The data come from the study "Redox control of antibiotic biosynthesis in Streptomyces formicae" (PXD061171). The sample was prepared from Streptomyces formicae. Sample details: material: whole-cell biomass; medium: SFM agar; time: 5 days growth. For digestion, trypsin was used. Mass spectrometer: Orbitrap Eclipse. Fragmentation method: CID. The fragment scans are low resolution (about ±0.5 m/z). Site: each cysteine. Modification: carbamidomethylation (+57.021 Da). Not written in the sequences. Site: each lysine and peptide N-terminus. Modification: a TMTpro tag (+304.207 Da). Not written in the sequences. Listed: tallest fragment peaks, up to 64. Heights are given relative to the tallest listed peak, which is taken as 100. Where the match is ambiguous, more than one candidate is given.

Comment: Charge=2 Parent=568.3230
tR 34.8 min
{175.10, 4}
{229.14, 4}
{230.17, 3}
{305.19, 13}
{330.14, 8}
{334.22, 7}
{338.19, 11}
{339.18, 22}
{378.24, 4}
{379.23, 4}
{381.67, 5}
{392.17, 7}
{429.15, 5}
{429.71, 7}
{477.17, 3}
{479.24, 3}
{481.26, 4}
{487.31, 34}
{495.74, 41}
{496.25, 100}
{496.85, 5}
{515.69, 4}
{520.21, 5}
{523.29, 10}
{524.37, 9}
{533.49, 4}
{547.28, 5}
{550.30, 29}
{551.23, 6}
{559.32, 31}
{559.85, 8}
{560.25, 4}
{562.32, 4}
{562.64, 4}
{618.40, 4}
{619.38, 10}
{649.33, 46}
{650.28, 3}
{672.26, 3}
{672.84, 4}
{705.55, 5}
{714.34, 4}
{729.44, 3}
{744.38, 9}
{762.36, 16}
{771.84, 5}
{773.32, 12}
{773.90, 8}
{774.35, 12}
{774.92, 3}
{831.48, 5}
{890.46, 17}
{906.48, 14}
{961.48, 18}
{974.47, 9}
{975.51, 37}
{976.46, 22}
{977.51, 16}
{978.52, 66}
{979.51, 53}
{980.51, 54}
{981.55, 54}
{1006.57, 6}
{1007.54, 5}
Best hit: SQELQAR, 0.99
PTMs: only the fixed ones
Elemental formula: C41[13C]7H83N13[15N]2O16
Calculated mass: 1134.6318 Da
Share of listed intensity explained: 21%
Fragment assignments:
y1 175.10
y4 487.31
y6 744.38
b1 392.17
b2 520.21
b3 649.33
b4 762.36
b5 890.46
b6 961.48
y2-NH3 229.14
precursor-H2O^2 559.32
b3 M+1 650.28